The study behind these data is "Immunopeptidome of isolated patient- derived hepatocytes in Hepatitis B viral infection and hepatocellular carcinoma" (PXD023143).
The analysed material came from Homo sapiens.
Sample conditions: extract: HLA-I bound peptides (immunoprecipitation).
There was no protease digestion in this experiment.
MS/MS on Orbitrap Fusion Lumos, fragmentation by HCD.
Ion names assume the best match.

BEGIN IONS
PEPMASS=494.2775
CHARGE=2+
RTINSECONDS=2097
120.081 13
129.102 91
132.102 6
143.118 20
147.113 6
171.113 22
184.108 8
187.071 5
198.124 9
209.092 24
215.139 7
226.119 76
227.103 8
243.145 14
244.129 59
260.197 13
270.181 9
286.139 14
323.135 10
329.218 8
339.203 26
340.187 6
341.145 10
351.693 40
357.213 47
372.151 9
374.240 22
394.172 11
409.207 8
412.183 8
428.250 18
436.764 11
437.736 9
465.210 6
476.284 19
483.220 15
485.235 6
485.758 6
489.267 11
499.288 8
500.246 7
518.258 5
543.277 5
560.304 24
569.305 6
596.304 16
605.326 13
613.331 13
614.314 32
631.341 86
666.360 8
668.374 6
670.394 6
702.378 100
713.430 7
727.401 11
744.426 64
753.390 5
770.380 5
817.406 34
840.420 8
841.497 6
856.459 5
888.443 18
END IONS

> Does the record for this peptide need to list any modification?
No modification to report.

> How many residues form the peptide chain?
Length: 9 residues.

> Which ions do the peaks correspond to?
| m/z | ion |
|---|---|
| 132.102 | y1+ |
| 260.197 | y2+ |
| 374.240 | y3+ |
| 489.267 | y4+ |
| 560.304 | y5+ |
| 631.341 | y6+ |
| 744.426 | y7+ |
| 436.764 | y8++ |
| 244.129 | b2+ |
| 357.213 | b3+ |
| 428.250 | b4+ |
| 499.288 | b5+ |
| 614.314 | b6+ |
| 856.459 | b8+ |
| 543.277 | y5-NH3+ |
| 613.331 | y6-H2O+ |
| 727.401 | y7-NH3+ |
| 226.119 | b2-H2O+ |
| 227.103 | b2-NH3+ |
| 339.203 | b3-H2O+ |
| 340.187 | b3-NH3+ |
| 596.304 | b6-H2O+ |
| 329.218 | a3+ |
| 187.071 | int AD |
| 243.145 | int NK |
| 372.151 | int AADN |

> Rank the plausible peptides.
DKIAADNKL
Match confidence: 99%
Likely co-fragmented peptide: VADPETRTV [z=2] - b2+ 171.113, b3+ 286.139, y4+ 476.284, y5+ 605.326, y6+ 702.378, y7+ 817.406, y8+ 888.443